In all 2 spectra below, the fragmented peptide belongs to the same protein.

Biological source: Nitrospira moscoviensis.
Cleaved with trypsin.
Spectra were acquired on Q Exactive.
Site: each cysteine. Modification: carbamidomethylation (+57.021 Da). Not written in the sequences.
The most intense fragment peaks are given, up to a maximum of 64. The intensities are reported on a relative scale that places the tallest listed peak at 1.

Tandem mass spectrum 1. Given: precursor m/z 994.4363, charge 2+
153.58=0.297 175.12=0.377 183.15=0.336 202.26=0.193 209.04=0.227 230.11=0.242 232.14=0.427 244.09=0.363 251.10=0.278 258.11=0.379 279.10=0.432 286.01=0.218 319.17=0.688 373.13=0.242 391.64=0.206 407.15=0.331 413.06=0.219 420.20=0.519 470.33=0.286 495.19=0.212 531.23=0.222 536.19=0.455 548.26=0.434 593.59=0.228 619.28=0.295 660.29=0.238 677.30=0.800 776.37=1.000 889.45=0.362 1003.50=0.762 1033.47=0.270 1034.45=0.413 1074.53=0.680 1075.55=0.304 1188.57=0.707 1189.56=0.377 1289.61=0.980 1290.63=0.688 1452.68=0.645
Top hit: YDQEYTNANIVEQGMGR
Estimated confidence: 99%
Ions assigned: 175.12 [y1] | 230.11 [QE-CO internal] | 232.14 [y2] | 244.09 [DQ internal] | 251.10 [a2] | 258.11 [QE internal] | 279.10 [b2] | 373.13 [DQE internal] | 407.15 [b3] | 420.20 [y4] | 531.23 [y5-NH3] | 536.19 [b4] | 548.26 [y5] | 677.30 [y6] | 776.37 [y7] | 889.45 [y8] | 1003.50 [y9] | 1074.53 [y10] | 1188.57 [y11] | 1289.61 [y12] | 1452.68 [y13]

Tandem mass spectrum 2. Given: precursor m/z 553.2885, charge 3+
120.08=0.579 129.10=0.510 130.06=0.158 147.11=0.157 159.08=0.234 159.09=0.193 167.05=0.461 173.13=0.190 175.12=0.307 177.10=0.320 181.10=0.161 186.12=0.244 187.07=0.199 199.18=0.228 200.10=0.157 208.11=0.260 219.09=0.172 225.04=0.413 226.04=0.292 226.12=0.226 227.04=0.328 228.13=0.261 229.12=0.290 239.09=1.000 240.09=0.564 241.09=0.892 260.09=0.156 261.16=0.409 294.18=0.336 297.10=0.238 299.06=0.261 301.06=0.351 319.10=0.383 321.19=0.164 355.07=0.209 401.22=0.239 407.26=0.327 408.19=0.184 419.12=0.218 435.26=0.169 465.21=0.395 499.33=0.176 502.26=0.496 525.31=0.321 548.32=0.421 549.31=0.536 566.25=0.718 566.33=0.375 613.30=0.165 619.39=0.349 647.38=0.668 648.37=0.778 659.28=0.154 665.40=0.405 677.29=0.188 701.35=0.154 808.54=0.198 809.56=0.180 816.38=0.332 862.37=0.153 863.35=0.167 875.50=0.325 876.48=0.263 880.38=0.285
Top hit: QPILNVLDAQTGM(ox)NK
Estimated confidence: 99%
Ions assigned: 129.10 [y1-H2O] | 147.11 [y1] | 208.11 [b2-H2O] | 226.12 [b2] | 261.16 [y2] | 321.19 [b3-H2O] | 401.22 [y4-CH4SO] | 408.19 [y3] | 435.26 [b4-NH3] | 465.21 [y4] | 502.26 [y5-CH4SO] | 548.32 [b5-H2O] | 549.31 [b5-NH3] | 566.25 [y5] | 566.33 [b5] | 647.38 [b6-H2O] | 648.37 [b6-NH3] | 665.40 [b6] | 677.29 [y6-NH3] | 701.35 [y7-CH4SO] | 816.38 [y8-CH4SO] | 862.37 [y8-H2O] | 863.35 [y8-NH3] | 875.50 [b8-H2O] | 876.48 [b8-NH3] | 880.38 [y8]

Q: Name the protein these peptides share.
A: Putative monohem cytochrome c (NITMOv2_3641, A0A0K2GGE8).

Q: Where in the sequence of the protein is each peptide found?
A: QPILNVLDAQTGMNK (125-139), YDQEYTNANIVEQGMGR (206-222).

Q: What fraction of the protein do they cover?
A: Covered: 32 of 345 residues = 9%.